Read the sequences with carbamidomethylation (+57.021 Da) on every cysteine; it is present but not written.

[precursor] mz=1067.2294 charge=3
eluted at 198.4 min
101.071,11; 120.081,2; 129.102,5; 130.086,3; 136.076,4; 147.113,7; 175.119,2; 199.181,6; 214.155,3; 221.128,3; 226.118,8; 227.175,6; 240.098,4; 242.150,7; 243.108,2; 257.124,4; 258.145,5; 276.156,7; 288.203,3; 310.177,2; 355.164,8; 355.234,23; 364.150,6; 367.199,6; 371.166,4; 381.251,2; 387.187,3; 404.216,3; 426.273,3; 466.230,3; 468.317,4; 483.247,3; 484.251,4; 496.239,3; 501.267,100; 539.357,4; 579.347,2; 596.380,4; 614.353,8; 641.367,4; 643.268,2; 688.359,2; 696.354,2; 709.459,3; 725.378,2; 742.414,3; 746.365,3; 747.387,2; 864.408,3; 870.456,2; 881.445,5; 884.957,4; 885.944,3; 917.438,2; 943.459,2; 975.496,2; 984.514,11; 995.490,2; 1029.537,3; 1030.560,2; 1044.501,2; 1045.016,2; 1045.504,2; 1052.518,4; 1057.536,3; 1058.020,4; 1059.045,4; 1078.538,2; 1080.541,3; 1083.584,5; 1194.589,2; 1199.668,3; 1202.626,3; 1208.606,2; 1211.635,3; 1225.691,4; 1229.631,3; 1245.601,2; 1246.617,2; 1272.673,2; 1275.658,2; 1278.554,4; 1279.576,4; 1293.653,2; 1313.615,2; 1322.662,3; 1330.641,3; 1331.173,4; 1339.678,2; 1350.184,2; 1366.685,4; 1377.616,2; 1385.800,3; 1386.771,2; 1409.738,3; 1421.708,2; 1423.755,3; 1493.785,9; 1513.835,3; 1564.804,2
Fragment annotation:
101.071	imm. Q
129.102	y1-H2O
130.086	y1-NH3
147.113	y1
199.181	a2
214.155	internal LQ-CO
226.118	internal PQ
227.175	b2
242.150	internal LQ
243.108	internal NQ
257.124	internal QQ
258.145	y2-H2O
276.156	y2
355.164	internal PQE
355.234	b3
371.166	internal NQQ
387.187	y3-NH3
404.216	y3
426.273	internal LQIA
468.317	b4
483.247	y4-H2O
484.251	y8-NH3++
501.267	y4
539.357	b5
579.347	b6-NH3
596.380	b6
614.353	y5
709.459	b7
725.378	y6-NH3
742.414	y6
870.456	y7
984.514	y8
1083.584	y9
1194.589	y10-NH3
1211.635	y10
1245.601	y23++
1293.653	y24-NH3++
1322.662	y11-NH3
1330.641	y25++
1339.678	y11
1385.800	b14
1513.835	b16
First choice: LLQIAGISPHGNALGASMQQQVNQQIPQEK with an M+1 precursor
Match probability: 65%
Competing matches: LLQIAGISPHGN(deam)ALGASMQQQVNQQIPQEK - 10%; LLQIAGISPHGNALGASMQ(deam)QQVNQQIPQEK - 10%; something else - 15%
Protein match: ATP-dependent clpX-like chaperone, mitochondrial (CLPX, O76031)
Measured neutral mass: 3198.666 Da (M+1 peak)

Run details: The analysed material came from Homo sapiens. Sample conditions: material: cell line; strain: A2780CP70. The enzyme used for digestion was trypsin. The method of fragmentation was HCD.